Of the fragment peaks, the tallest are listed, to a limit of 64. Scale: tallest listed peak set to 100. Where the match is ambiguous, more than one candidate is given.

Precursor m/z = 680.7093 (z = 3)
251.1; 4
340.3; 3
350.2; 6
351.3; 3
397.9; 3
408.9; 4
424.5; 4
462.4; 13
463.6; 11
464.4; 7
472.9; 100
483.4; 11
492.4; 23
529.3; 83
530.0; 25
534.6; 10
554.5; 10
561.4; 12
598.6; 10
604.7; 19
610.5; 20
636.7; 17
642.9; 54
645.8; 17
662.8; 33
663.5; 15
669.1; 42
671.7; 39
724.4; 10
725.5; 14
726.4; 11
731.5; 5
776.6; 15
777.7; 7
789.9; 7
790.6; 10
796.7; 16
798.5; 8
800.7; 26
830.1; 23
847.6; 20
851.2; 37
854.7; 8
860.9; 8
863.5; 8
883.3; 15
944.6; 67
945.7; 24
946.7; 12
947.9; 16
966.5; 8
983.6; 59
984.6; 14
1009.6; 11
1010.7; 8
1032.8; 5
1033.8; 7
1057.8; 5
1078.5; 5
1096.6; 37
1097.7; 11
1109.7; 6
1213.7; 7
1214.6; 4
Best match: NPQTGKEIDIPASKVPAFK 99%
Modifications: none
Theoretical neutral mass: 2039.1051 Da
Error: +0.5 ppm
Share of listed intensity explained: 60%
Backbone bonds with an ion: 11 of 18
Taxon: Staphylococcus aureus
Stretches of unproven order: G5-D9, S13-K14, P16-F18
Peak labels: b3 (340.3); y8(2+) (424.5); y4 (462.4); y9(2+) (472.9); b9-18(2+) (483.4); b9(2+) (492.4); y10(2+) (529.3); y5 (561.4); y17(3+) (610.5); y18(3+) (642.9); b14-18(2+) (731.5); y7 (776.6); y7+i (777.7); b15(2+) (789.9); y15(2+) (800.7); y8 (847.6); y16(2+) (851.2); y9 (944.6); y9+i (945.7); b18(2+) (947.9); b9-17 (966.5); b9 (983.6); b9+i (984.6); y10 (1057.8); b10-18 (1078.5); b10 (1096.6); b10+i (1097.7)

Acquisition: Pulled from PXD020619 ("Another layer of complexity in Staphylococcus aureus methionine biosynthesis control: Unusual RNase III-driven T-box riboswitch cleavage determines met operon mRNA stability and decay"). The material is from Staphylococcus aureus subsp. aureus str. Newman. The proteins were cleaved with trypsin. Fragment tolerance: 0.5 m/z.